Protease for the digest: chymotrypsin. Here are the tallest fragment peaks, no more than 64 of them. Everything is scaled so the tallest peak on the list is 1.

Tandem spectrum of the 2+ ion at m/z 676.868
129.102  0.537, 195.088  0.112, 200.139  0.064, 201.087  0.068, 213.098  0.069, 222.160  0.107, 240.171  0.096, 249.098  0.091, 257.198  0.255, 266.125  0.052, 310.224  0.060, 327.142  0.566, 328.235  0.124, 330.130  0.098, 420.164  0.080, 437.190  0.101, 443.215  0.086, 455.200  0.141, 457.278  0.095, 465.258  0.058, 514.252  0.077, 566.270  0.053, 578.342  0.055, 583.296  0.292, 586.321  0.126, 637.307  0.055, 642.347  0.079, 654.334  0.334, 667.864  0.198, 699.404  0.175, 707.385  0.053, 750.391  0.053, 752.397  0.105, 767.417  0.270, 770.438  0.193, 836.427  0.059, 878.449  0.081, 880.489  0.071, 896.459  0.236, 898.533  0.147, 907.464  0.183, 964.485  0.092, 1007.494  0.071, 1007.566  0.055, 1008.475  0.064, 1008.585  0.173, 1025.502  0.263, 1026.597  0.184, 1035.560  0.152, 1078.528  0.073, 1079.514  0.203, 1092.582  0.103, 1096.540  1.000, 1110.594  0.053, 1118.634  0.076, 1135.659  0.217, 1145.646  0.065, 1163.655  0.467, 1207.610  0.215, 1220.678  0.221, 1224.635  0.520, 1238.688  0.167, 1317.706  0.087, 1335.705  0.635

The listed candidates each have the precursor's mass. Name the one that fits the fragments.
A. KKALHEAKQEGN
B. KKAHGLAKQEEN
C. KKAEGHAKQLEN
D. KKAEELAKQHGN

(D)
A count of matched b and y ions gives 7 for A, 6 for B, 8 for C and 19 for D.

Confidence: confident
Assigned peaks: y10 1096.540, y3 327.142, y11 1224.635, b10 1163.655, y6 654.334, y5 583.296, y7 767.417, y9 1025.502, b2 257.198, y8 896.459, b11 1220.678, a10 1135.659, y11-NH3 1207.610, y10-NH3 1079.514, parent-H2O++ 667.864, b7 770.438, b9 1026.597, b6 699.404, b9-H2O 1008.585, b8 898.533, y4 455.200, b5 586.321, b3 328.235, internal HG 195.088, y4-H2O 437.190, internal AEE 330.130, b2-NH3 240.171, b4 457.278, internal AEEL 443.215, y8-H2O 878.449, y10-H2O 1078.528, y9-H2O 1007.494, internal AE 201.087, b10-H2O 1145.646, y9-NH3 1008.475, internal KA 200.139, b3-H2O 310.224, internal AKQH 465.258, y6-NH3 637.307, y5-NH3 566.270, y7-NH3 750.391, internal QH 266.125